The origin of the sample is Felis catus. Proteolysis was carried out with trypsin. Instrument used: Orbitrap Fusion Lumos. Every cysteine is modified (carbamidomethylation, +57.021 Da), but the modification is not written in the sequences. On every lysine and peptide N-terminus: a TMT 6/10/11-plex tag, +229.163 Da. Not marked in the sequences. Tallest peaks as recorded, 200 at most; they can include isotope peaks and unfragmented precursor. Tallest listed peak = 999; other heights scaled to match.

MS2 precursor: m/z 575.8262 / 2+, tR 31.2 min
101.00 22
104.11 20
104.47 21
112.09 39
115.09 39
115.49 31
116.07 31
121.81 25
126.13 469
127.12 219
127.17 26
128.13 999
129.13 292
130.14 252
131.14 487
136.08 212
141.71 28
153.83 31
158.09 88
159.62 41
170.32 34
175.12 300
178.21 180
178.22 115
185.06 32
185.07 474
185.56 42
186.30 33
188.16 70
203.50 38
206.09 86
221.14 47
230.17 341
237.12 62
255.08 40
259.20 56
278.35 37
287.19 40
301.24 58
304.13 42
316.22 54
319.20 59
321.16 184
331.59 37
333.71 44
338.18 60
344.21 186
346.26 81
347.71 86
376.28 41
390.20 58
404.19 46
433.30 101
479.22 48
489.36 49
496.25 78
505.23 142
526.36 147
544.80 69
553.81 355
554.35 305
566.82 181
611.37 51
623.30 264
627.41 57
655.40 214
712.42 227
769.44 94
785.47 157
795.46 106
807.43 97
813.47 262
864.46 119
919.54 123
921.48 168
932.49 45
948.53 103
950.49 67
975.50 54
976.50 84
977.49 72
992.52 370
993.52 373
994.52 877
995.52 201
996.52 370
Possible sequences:
  GGPLTGTYR, probability 99%
Elemental formula: C48[13C]4H84N13[15N]O15
Calculated mass: 1149.6345 Da
Precursor error: +2.9 ppm
Intensity explained: 50%
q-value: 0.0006
Organism: Felis catus
Residues whose order the peaks leave open: P3-L4
Ion assignments: 112.09 -> Imm-R-NH3 | 126.13 -> tag reporter | 127.12 -> tag reporter | 128.13 -> tag reporter | 129.13 -> tag reporter | 130.14 -> tag reporter | 131.14 -> tag reporter | 136.08 -> Imm-Y | 158.09 -> y1-NH3 | 175.12 -> y1 | 230.17 -> whole tag | 259.20 -> a1 | 287.19 -> b1 | 316.22 -> a2 | 321.16 -> y2-NH3 | 338.18 -> y2 | 344.21 -> b2 | 479.22 -> y4-NH3 | 496.25 -> y4 | 526.36 -> a4 | 554.35 -> b4 | 566.82 -> p-H2O++ | 655.40 -> b5 | 712.42 -> b6 | 785.47 -> a7 | 795.46 -> b7-H2O | 807.43 -> y7 | 813.47 -> b7 | 864.46 -> y8